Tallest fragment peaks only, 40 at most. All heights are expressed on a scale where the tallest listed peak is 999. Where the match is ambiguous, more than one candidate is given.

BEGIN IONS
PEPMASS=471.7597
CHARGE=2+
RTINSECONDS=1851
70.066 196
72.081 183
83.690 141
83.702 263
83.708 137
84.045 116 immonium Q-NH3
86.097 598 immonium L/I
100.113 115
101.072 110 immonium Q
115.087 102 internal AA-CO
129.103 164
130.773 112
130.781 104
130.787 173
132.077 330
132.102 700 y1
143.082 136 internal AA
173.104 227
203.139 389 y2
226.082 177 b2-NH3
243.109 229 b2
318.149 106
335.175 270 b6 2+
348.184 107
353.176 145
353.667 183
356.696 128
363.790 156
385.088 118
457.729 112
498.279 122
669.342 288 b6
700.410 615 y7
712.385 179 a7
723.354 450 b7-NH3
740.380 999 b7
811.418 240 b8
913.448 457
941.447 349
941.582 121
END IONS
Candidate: NQARAQAAL
Conf.: 0.99
Alternative assignments: none found
Mods: none | Monoisotopic mass: 941.5043 Da | Mass error: +0.6 ppm | Bond coverage: 4 of 8 | Stretches of unproven order: N1-Q2, A3-Q6

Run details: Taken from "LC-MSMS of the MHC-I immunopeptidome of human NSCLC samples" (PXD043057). In terms of species, the sample is from Homo sapiens. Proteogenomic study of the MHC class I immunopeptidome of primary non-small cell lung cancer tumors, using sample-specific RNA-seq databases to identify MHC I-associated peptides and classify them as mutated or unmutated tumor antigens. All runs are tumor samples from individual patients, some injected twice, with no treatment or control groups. Conditions of this sample: material: lung tumor tissue; clinical group: non-small cell lung carcinoma; extract: MHC class I immunoprecipitation (W6/32), eluted peptides. A protease was not used on the sample before the peptides were measured. Recorded on orbitrap.